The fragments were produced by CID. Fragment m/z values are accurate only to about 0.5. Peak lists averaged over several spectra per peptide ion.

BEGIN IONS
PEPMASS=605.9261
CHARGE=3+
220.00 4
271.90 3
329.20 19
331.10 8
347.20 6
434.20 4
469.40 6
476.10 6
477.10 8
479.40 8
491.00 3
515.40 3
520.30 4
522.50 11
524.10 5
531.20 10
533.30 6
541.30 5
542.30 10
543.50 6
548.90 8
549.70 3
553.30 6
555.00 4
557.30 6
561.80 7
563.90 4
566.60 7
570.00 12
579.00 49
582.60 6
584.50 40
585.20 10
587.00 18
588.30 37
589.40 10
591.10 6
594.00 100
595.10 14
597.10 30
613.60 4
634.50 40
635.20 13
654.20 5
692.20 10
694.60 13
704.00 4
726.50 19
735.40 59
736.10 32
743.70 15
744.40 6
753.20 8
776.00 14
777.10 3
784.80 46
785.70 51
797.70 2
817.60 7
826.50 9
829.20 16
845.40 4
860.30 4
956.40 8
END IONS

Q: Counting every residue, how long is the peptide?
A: Length: 16 residues.

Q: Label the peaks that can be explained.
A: {"735.40": "y13 2+", "784.80": "y14 2+", "634.50": "y11 2+", "726.50": "y13-H2O 2+", "329.20": "b3-H2O", "743.70": "b13 2+", "776.00": "y14-H2O 2+", "522.50": "y9 2+", "531.20": "b5-H2O", "692.20": "y12 2+", "826.50": "b15-H2O 2+", "479.40": "b9 2+", "331.10": "y3", "956.40": "y8", "347.20": "b3", "860.30": "b8", "434.20": "b4", "220.00": "a2"}

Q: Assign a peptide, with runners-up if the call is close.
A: C(+57.02)SVSDSHSPM(+15.99)HEDIAK (confidence 99%)

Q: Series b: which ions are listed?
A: b3, b4, b8, b9 and b13.

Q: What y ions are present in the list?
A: y3, y8, y9, y11, y12, y13 and y14.

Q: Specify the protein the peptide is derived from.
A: 3-hydroxy-3-methylglutaryl-coenzyme A reductase (hmg1, Q10283), residues 293 to 308.